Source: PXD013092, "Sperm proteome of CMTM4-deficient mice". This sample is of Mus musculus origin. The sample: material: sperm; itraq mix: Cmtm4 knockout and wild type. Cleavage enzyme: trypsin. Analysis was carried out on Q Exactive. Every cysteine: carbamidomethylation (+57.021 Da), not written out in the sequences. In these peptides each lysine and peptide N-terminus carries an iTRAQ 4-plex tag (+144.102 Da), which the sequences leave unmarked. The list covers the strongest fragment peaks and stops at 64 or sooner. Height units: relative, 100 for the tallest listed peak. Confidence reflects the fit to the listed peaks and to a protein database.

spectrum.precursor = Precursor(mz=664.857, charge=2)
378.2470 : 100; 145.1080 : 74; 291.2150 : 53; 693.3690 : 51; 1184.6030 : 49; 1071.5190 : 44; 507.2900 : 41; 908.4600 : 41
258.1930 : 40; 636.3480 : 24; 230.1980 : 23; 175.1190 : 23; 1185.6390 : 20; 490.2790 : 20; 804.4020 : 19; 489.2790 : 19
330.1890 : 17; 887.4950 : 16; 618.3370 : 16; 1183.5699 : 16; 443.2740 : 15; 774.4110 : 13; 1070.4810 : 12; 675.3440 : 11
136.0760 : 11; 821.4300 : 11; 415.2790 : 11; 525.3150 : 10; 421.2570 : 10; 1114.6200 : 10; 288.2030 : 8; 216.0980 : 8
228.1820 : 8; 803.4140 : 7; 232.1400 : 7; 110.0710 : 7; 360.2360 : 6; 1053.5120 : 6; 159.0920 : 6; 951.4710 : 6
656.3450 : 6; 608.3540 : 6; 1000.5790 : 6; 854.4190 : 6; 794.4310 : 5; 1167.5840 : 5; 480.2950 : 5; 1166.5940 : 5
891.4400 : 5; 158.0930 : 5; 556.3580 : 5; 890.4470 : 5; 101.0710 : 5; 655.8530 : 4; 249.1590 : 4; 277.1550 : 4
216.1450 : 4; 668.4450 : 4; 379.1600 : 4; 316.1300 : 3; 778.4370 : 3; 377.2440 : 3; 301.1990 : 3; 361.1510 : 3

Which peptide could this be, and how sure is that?
LYSQWESK
Chance of being right: 99%

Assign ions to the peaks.
101.0710 -> Q immonium, 136.0760 -> Y immonium, 145.1080 -> intact tag, 159.0920 -> W immonium, 216.0980 -> internal-SQ, 230.1980 -> a1, 258.1930 -> b1, 291.2150 -> y1, 316.1300 -> internal-WE, 360.2360 -> y2-H2O, 361.1510 -> internal-YSQ-H2O, 378.2470 -> y2, 379.1600 -> internal-YSQ, 421.2570 -> b2, 480.2950 -> a3, 489.2790 -> y3-H2O, 490.2790 -> b3-H2O, 507.2900 -> y3, 608.3540 -> a4, 618.3370 -> b4-H2O, 636.3480 -> b4, 655.8530 -> precursor-H2O++, 656.3450 -> precursor-NH3++, 693.3690 -> y4, 803.4140 -> y5-H2O, 821.4300 -> y5, 890.4470 -> y6-H2O, 891.4400 -> y6-NH3, 908.4600 -> y6, 951.4710 -> b6, 1053.5120 -> y7-H2O, 1071.5190 -> y7

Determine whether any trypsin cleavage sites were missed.
Count: 0.